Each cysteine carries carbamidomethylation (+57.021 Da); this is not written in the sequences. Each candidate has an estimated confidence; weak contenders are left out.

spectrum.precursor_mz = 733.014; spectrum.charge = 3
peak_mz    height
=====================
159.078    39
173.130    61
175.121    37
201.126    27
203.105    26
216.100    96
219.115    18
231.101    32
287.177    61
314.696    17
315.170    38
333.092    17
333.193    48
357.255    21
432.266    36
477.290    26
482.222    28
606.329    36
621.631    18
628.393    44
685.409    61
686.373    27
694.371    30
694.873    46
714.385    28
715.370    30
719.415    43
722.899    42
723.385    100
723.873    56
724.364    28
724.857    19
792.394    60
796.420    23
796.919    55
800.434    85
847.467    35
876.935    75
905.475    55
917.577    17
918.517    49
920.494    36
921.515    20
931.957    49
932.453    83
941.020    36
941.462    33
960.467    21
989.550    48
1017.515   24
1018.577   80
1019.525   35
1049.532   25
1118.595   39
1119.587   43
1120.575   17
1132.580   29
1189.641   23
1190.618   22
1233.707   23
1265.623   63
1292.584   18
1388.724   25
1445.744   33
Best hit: NMVHPNVICDGCN[Deamidated]GPVVGTR, probability 40%
Explained peaks:
y1: 175.121
y6^2: 314.696
y3: 333.193
y4: 432.266
b4: 482.222
y7: 685.409
b7: 792.394
y8: 800.434
b8: 905.475
y9: 960.467

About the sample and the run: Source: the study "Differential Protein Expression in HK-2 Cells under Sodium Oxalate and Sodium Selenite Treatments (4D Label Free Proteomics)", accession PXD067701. The sample comes from Homo sapiens. The sample: strain: HK-2; material: cells. The enzyme used for digestion was trypsin. Instrument = Q Exactive; fragmentation = HCD.